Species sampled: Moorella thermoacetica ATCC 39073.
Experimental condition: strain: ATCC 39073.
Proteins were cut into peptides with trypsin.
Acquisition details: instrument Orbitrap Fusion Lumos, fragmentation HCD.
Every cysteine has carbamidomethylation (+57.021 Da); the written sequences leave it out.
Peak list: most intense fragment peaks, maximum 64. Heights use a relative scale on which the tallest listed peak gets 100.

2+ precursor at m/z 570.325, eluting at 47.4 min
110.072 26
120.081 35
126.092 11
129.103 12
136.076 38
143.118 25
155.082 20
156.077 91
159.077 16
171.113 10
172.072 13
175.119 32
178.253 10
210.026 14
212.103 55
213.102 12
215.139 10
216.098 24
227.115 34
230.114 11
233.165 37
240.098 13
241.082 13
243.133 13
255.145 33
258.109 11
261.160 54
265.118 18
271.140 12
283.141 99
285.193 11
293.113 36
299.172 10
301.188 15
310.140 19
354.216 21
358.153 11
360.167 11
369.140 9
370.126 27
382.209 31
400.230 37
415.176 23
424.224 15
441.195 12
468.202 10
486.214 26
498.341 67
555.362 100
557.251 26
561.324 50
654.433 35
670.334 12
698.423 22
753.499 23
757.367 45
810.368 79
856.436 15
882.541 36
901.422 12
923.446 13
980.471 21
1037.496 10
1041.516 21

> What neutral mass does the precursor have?
In daltons, 1138.635, from (m/z − 1.00728) × 2.

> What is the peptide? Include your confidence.
QEEVVPVLAR
Est. probability: 0.99

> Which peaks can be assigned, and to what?
175.119 (y1), 230.114 (a2), 240.098 (b2-H2O), 241.082 (b2-NH3), 258.109 (b2), 369.140 (b3-H2O), 370.126 (b3-NH3), 555.362 (y5), 561.324 (parent-H2O++), 654.433 (y6), 753.499 (y7), 882.541 (y8)

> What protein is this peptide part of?
Acetolactate synthase (Moth_2256, Q2RG96), residues 514 to 523 (other genes whose proteins hold it: 1).

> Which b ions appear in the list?
b2.